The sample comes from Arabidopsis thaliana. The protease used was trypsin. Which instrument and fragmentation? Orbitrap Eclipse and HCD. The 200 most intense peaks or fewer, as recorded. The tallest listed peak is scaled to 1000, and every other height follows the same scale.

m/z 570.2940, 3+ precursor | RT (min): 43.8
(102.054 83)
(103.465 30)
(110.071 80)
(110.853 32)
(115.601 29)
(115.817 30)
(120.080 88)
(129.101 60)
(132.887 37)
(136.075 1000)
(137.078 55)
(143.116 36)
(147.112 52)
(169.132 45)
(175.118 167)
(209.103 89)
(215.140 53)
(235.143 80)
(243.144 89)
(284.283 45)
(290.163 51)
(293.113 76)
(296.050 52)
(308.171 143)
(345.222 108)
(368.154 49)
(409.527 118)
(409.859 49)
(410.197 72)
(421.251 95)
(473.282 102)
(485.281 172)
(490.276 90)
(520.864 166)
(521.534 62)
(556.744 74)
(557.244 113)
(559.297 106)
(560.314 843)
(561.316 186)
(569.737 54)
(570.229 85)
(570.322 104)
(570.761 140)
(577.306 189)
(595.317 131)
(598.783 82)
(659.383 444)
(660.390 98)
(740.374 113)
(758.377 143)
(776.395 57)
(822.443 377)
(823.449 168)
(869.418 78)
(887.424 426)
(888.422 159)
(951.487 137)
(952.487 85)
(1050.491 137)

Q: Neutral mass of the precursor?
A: Mass (neutral) 1707.860 Da, computed as (m/z − 1.00728) × 3.

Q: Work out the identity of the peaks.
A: 175.118 y1, 345.222 y3, 473.282 y4, 560.314 y5, 659.383 y6, 822.443 y7, 951.487 y8, 209.103 b2, 308.171 b3, 421.251 b4, 595.317 b6, 758.377 b7, 887.424 b8, 1050.491 b9, 290.163 b3-H2O, 490.276 b5-H2O, 577.306 b6-H2O, 740.374 b7-H2O, 869.418 b8-H2O, 293.113 internal YE, 102.054 Imm-E, 110.071 Imm-H, 136.075 Imm-Y, 137.078 Imm-Y iso1, 561.316 y5 iso1, 660.390 y6 iso1, 823.449 y7 iso1, 888.422 b8 iso1, 952.487 y8 iso1

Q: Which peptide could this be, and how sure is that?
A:
- HAVLSSYEYVSQGLR - secure, 99%

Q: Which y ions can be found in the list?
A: y1, y3, y4, y5, y6, y7 and y8.

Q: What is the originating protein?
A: Ribulose bisphosphate carboxylase/oxygenase activase, chloroplastic (RCA, P10896), residues 106 to 120; it is shared, with other genes numbering 1.

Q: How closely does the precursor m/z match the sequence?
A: Referenced to the computed m/z of 570.2933, the error is +1.2 ppm.

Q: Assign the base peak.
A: The signal at m/z 136.075 is annotated Imm-Y: the immonium ion of tyrosine.